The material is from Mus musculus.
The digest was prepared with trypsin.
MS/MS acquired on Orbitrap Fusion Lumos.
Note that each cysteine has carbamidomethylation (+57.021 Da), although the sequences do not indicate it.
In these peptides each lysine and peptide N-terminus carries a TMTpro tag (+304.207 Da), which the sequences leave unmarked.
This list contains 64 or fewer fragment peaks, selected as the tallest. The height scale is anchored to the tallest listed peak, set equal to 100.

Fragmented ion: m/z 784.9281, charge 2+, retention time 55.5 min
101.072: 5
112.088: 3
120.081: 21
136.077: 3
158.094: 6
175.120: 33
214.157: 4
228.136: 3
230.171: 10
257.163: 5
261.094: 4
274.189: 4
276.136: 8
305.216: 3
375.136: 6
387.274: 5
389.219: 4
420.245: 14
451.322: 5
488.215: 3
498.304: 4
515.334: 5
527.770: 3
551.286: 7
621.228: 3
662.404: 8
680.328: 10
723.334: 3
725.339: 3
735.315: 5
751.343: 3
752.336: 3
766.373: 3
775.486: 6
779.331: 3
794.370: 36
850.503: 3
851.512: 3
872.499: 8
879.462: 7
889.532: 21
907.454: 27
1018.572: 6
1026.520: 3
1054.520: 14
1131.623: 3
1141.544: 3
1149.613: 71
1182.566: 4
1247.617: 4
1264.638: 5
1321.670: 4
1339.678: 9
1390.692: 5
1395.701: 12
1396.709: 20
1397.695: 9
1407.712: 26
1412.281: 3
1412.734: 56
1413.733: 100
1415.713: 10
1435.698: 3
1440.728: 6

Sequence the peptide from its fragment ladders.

A neutral mass of 1567.842 Da follows from the precursor at m/z 784.9281 with charge 2+.

The y series goes from the C-terminus, and its starting value is water plus a proton (19.018):
y1 175.120: +156.102 = R
y2 274.189: +99.069 = V
y3 387.274: +113.085 = L/I
y4 515.334: +128.060 = Q
y5 662.404: +147.070 = F
y6 775.486: +113.082 = L/I
y7 889.532: +114.046 = N
y8 1018.572: +129.040 = E
y9 1149.613: +131.041 = M
Remaining mass between the last y ion and MH+: 419.24 = D with the terminal +304.21

Series: b; read from: N-terminus; start: a proton (1.007):
b1 420.245: +419.238 = D with the terminal +304.21
b2 551.286: +131.041 = M
b3 680.328: +129.042 = E
b4 794.370: +114.042 = N
b5 907.454: +113.084 = L/I
b6 1054.520: +147.066 = F

The spectrum is assigned to DMENLFQLVR, calculated mass 1567.835 Da. Caveat: nothing in these steps tells L from I.

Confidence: 99%
Annotation: {"101.072": "Q immonium", "112.088": "R-NH3 immonium", "120.081": "F immonium", "158.094": "y1-NH3", "175.120": "y1", "228.136": "int(NL)", "257.163": "y2-NH3", "261.094": "int(ME)", "274.189": "y2", "276.136": "int(FQ)", "305.216": "whole tag", "375.136": "int(MEN)", "387.274": "y3", "389.219": "int(LFQ)", "420.245": "b1", "498.304": "y4-NH3", "515.334": "y4", "551.286": "b2", "662.404": "y5", "680.328": "b3", "766.373": "a4", "775.486": "y6", "794.370": "b4", "872.499": "y7-NH3", "879.462": "a5", "889.532": "y7", "907.454": "b5", "1018.572": "y8", "1054.520": "b6", "1149.613": "y9"}